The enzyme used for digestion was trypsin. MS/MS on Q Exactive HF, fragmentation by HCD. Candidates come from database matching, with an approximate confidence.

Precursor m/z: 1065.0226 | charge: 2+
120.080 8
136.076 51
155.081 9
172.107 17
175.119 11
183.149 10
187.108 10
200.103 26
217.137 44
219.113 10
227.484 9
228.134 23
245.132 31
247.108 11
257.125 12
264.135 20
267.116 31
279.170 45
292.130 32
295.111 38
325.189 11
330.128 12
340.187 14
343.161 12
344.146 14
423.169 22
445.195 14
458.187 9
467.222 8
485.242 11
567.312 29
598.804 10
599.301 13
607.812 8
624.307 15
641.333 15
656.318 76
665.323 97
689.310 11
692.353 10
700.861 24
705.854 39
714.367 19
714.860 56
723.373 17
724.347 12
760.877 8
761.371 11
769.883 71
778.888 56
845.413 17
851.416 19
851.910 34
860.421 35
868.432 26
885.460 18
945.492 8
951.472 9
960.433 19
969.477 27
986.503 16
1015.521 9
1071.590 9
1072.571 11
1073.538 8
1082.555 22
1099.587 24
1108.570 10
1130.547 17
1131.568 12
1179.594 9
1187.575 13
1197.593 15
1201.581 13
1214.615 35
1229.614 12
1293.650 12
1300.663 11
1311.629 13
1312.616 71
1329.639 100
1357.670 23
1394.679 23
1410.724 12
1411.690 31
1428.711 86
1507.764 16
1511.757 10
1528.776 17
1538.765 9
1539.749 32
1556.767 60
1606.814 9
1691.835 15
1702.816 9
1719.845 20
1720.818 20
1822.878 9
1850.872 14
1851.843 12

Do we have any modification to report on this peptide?
No, none to report.

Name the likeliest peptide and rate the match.
QAGIDRPFTLDDVQYMIF
Confidence: 0.99

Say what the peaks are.
imm(F) at 120.080 | imm(Y) at 136.076 | a2 at 172.107 | b2 at 200.103 | MI-CO internal at 217.137 | VQ internal at 228.134 | MI internal at 245.132 | b3 at 257.125 | QY-CO internal at 264.135 | YM-CO internal at 267.116 | y2 at 279.170 | QY internal at 292.130 | YM internal at 295.111 | DDV internal at 330.128 | DVQ internal at 343.161 | LDD internal at 344.146 | QYM internal at 423.169 | TLDD internal at 445.195 | DDVQ internal at 458.187 | b5-H2O at 467.222 | b11-H2O 2+ at 598.804 | b11-NH3 2+ at 599.301 | b11 2+ at 607.812 | b6-NH3 at 624.307 | b6 at 641.333 | b12-H2O 2+ at 656.318 | b12 2+ at 665.323 | PFTLDD internal at 689.310 | b13-H2O 2+ at 705.854 | b13 2+ at 714.860 | b14-H2O 2+ at 769.883 | b14 2+ at 778.888 | b15-H2O 2+ at 851.416 | b15-NH3 2+ at 851.910 | b15 2+ at 860.421 | b8-NH3 at 868.432 | b8 at 885.460 | b9-NH3 at 969.477 | b9 at 986.503 | a10 at 1071.590 | b10-NH3 at 1082.555 | b10 at 1099.587 | b11-NH3 at 1197.593 | b11 at 1214.615 | b12-H2O at 1311.629 | b12-NH3 at 1312.616 | b12 at 1329.639 | b13-NH3 at 1411.690 | b13 at 1428.711 | a14 at 1528.776 | b14-H2O at 1538.765 | b14-NH3 at 1539.749 | b14 at 1556.767 | a15 at 1691.835 | b15-NH3 at 1702.816 | b15 at 1719.845 | a16 at 1822.878 | b16 at 1850.872